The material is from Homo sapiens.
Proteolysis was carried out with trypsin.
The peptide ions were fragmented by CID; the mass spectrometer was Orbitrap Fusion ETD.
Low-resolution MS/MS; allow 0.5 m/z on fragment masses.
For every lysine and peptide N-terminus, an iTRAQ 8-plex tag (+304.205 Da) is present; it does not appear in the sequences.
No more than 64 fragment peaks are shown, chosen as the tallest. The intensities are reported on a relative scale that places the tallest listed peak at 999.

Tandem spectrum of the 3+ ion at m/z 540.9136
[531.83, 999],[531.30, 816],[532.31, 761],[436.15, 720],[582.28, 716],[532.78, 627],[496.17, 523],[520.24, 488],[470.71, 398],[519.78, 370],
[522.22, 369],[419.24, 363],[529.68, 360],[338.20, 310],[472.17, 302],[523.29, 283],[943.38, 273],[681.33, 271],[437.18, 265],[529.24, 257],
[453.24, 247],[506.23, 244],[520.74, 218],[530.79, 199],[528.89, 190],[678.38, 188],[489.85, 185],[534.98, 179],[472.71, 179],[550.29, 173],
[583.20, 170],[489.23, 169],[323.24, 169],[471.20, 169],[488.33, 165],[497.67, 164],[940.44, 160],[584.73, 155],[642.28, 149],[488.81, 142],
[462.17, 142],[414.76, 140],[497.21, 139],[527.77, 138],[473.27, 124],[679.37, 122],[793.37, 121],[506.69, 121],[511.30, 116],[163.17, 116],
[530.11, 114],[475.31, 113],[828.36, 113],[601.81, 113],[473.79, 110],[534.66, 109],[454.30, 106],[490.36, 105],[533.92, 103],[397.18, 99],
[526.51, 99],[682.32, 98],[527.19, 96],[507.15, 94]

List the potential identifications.
NMQDM[Oxidation]VEDYR
Chance of being right: 0.99
Not ruled out: none close

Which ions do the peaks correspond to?
338.20  y2
453.24  y3
582.28  y4
681.33  y5
828.36  y6
414.76  y6^2
943.38  y7
472.17  y7^2
601.81  y9^2
419.24  b1
550.29  b2
678.38  b3
793.37  b4
940.44  b5
470.71  b5^2
520.24  b6^2
584.73  b7^2
642.28  b8^2
436.15  y3-NH3
511.30  b6-H2O^2
522.22  a2
534.98  precursor-H2O^3
437.18  y3-NH3 isotope
583.20  y4 isotope
682.32  y5 isotope

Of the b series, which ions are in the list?
b1, b2, b3, b4, b5, b6, b7 and b8.

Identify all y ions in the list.
y2, y3, y4, y5, y6, y7 and y9.